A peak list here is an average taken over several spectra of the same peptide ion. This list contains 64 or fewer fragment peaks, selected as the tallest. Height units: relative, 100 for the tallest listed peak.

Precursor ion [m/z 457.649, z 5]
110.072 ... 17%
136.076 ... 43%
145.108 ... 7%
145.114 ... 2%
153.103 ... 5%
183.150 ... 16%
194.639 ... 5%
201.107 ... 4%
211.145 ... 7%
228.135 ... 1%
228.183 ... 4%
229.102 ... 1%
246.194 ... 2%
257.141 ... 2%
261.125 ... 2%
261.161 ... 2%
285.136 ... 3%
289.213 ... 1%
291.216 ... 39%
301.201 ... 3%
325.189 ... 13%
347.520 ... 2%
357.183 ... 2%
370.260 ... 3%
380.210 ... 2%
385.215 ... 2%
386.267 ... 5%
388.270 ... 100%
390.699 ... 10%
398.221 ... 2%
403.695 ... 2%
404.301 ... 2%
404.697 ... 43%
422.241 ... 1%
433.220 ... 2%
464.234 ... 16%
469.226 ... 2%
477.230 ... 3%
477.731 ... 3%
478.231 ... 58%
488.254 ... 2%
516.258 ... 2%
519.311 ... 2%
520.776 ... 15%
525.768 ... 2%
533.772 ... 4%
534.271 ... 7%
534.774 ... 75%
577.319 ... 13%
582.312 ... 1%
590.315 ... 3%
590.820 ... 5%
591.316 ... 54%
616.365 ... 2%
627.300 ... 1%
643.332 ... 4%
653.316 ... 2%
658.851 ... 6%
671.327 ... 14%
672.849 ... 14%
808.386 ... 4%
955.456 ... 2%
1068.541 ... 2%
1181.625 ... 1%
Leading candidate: [iTRAQ4plex]-SSNTHHFLIYPINPMPK[iTRAQ4plex]
Est. probability: 0.99
Alternatives: nothing close
Modified residues: an iTRAQ 4-plex tag on the N-terminus and an iTRAQ 4-plex tag on K17 | Cleavages seen: 12 of 16 | Stretches of unproven order: S1-N3, P11-N13
Marked peaks: 291.216 (y1) | 388.270 (y2) | 194.639 (y2^2) | 519.311 (y3) | 616.365 (y4) | 433.220 (b3) | 534.271 (b4) | 671.327 (b5) | 808.386 (b6) | 404.697 (b6^2) | 955.456 (b7) | 478.231 (b7^2) | 1068.541 (b8) | 534.774 (b8^2) | 1181.625 (b9) | 591.316 (b9^2) | 672.849 (b10^2) | 370.260 (y2-18) | 516.258 (b4-18) | 653.316 (b5-18) | 469.226 (b7-18^2) | 525.768 (b8-18^2) | 582.312 (b9-18^2) | 643.332 (a5) | 183.150 (PI-28 internal) | 201.107 (PM-28 internal) | 211.145 (PI internal) | 228.135 (IN internal) | 229.102 (PM internal) | 257.141 (HF-28 internal) | 261.125 (YP internal) | 261.161 (FL internal) | 285.136 (HF internal) | 325.189 (PIN internal) | 398.221 (HFL internal) | 422.241 (PINP internal) | 488.254 (YPIN internal) | 110.072 (H immonium) | 136.076 (Y immonium) | 145.108 (tag ion)

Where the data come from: Species sampled: Plasmodium falciparum. Fragmented by HCD.